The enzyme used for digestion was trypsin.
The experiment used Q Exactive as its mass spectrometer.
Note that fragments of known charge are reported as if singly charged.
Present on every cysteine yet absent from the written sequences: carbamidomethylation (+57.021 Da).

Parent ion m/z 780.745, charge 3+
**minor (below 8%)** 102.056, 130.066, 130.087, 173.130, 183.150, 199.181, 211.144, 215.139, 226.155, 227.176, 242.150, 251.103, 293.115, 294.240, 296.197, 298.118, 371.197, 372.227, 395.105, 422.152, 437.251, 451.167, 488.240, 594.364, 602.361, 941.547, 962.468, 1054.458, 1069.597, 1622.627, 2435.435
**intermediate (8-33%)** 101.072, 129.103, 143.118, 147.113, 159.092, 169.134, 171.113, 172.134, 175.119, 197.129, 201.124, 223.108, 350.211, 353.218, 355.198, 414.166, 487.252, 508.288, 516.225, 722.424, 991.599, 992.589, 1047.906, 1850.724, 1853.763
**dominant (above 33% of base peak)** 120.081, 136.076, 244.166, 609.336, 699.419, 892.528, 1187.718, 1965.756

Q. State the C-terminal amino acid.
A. Arginine (R).

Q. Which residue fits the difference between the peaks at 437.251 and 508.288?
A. For a gap of 71.037, the match is alanine (A), with residue mass 71.037.

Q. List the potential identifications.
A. AVYEEFNNSVPVVGLLTAYVR (prob. 0.99)

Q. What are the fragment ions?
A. y1+ (175.119); y3+ (437.251); y4+ (508.288); y5+ (609.336); y6+ (722.424); y8+ (892.528); y9+ (991.599); y11+ (1187.718); y11++ (594.364); b2+ (171.113); b9+ (1054.458); a2+ (143.118); int VPV (296.197); int PVVG (353.218); imm(E) (102.056); imm(F) (120.081); imm(Y) (136.076)

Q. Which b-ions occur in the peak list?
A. b2 and b9.